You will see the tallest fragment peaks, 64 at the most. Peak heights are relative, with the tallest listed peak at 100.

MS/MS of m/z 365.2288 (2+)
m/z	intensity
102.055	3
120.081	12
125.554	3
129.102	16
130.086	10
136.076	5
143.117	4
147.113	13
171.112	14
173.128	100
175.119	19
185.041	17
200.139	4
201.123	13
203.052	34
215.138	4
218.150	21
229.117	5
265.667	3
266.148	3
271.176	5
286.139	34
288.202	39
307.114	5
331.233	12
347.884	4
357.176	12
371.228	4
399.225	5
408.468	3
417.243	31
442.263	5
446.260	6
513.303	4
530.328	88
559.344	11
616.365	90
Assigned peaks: 147.113: y1 +K, 218.150: y2 +A, 331.233: y3 +L, 446.260: y4 +D, 559.344: y5 +L, 616.365: y6 +G, 171.112: b2 +IG, 399.225: b4 +LD, 129.102: y1-H2O, 130.086: y1-NH3, 200.139: y2-H2O, 201.123: y2-NH3, 143.117: a2, 371.228: a4, 286.139: int(GLD)
Hits:
1. IGLDLAK (confidence 99%)
Precursor error: -0.3 ppm
Bond coverage: 6 of 6
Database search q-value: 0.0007
Protein match: Carbamoyl phosphate synthase large chain (carB, B9L7I5)
Protein positions: 137-143
Stretches of unproven order: none

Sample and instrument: Derived from Nautilia sp. PV-1. Cells lysed in Laemmli buffer with sonication and urea, SDS-PAGE gel bands trypsin-digested, peptides desalted on a precolumn and separated on a 75 µm nano column; label-free spectral counting on Q Exactive HF with nanoelectrospray. Conditions of this sample: strain: PV-1; material: cells; genome: NZ_CP026530. The peptides come from proteins digested with trypsin. Analysis was carried out on Q Exactive HF.